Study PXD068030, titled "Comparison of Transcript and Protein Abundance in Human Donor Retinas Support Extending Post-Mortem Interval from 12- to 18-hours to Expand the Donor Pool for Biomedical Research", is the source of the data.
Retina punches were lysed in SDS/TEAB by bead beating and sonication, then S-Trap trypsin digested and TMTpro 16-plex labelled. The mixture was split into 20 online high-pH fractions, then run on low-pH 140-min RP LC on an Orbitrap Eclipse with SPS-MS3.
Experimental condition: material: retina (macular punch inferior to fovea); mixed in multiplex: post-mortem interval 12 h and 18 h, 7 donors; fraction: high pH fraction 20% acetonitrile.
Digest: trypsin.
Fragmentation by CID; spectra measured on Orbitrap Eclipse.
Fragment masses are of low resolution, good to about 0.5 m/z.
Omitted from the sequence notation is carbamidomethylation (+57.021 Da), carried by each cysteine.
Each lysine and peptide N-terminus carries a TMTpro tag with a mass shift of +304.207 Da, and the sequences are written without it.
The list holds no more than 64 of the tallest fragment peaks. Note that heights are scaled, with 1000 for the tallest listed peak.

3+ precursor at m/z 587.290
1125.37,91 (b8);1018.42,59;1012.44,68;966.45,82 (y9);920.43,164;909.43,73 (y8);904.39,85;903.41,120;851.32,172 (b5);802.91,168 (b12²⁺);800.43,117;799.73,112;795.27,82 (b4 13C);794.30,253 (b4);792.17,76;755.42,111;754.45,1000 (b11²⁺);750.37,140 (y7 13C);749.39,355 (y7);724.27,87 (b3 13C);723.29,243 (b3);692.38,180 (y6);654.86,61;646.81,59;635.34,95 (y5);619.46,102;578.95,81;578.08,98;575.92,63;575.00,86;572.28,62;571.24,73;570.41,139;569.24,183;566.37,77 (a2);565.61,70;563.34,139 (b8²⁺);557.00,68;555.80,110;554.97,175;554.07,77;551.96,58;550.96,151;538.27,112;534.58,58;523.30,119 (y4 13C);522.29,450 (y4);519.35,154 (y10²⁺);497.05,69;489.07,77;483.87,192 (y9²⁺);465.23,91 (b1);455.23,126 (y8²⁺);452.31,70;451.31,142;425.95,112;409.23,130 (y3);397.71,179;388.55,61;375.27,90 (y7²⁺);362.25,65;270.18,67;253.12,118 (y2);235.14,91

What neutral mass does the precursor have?
M = (m/z − 1.00728) × 3 = 1758.848 Da.

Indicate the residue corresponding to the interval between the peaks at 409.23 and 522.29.
The step is 113.06; leucine or isoleucine (L/I) has residue mass 113.08 and matches it.

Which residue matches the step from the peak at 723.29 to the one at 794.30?
Observed difference: 71.01. Matching residue: alanine (A). Residue mass: 71.04.

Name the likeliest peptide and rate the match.
- CEEAGCGGLLRPH	high